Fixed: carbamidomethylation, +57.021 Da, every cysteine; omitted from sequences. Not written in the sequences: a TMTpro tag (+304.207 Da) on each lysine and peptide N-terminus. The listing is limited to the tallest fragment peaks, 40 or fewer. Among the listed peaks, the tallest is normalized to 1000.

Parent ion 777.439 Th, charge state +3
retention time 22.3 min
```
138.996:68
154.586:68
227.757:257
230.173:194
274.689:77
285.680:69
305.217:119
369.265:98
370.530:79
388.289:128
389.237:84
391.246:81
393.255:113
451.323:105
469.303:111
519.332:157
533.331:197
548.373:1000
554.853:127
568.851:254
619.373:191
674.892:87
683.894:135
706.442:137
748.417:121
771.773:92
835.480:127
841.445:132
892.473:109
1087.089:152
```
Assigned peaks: 451.32 [y1], 548.37 [y2], 274.69 [y2++], 706.44 [y4], 835.48 [y5], 369.27 [b1++], 469.30 [b3++], 533.33 [b5++], 568.85 [b6++], 619.37 [b7++], 683.89 [b8++], 748.42 [b9++], 841.45 [b11++], 674.89 [b8-H2O++], 771.77 [precursor-NH3+++], 305.22 [whole tag]
Sequence: KAEGAATEEEGTPK (confidence 0.99)
Chemical formula: C82[13C]21H171N19[15N]6O34; Monoisotopic mass: 2329.2947 Da; Intensity explained: 64%; Cleavages seen: 11 of 13; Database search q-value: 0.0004; Protein: Brain acid soluble protein 1 (BASP1, P80723); Precursor neutral mass: 2329.295 Da; Stretches of unproven order: A2-E3, G4-A5

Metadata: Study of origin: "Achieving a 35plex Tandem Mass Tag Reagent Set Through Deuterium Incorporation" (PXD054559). Biological source: Homo sapiens. The sample: material: cells. Proteins were digested with trypsin. Which fragmentation method? HCD.